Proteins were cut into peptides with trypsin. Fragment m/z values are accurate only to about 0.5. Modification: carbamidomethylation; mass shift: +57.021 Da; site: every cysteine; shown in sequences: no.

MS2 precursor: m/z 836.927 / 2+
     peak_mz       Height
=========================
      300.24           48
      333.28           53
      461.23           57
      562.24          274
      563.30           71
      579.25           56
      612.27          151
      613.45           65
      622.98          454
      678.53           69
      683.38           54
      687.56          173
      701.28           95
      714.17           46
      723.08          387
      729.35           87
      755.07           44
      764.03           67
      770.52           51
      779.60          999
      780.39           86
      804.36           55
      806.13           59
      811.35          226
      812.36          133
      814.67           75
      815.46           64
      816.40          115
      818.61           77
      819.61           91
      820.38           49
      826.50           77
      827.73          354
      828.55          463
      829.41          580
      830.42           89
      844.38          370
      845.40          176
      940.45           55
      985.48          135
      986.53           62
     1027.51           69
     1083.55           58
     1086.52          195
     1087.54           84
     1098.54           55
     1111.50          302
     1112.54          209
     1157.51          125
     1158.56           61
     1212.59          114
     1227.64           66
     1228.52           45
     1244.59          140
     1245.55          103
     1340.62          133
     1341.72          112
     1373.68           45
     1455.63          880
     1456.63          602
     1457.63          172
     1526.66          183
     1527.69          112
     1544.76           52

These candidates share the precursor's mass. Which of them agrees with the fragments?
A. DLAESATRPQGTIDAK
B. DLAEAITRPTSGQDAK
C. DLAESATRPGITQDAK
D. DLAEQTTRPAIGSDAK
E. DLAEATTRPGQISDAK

Choose C, DLAESATRPGITQDAK.

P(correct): 99%
Ion assignments: 300.24 -> b3; 333.28 -> y3; 461.23 -> y4; 562.24 -> y5; 563.30 -> y5 M+1; 579.25 -> y11 2+; 622.98 -> y12 2+; 687.56 -> y13 2+; 723.08 -> y14 2+; 770.52 -> y15-H2O 2+; 779.60 -> y15 2+; 811.35 -> y8-H2O; 816.40 -> a8; 827.73 -> precursor-H2O 2+; 829.41 -> y8; 830.42 -> y8 M+1; 844.38 -> b8; 845.40 -> b8 M+1; 985.48 -> y9; 986.53 -> y9 M+1; 1083.55 -> a11; 1086.52 -> y10; 1087.54 -> y10 M+1; 1111.50 -> b11; 1112.54 -> b11 M+1; 1157.51 -> y11; 1158.56 -> y11 M+1; 1212.59 -> b12; 1227.64 -> y12-NH3; 1228.52 -> y12-NH3 M+1; 1244.59 -> y12; 1245.55 -> y12 M+1; 1340.62 -> b13; 1341.72 -> b13 M+1; 1373.68 -> y13; 1455.63 -> b14; 1456.63 -> b14 M+1; 1526.66 -> b15; 1527.69 -> b15 M+1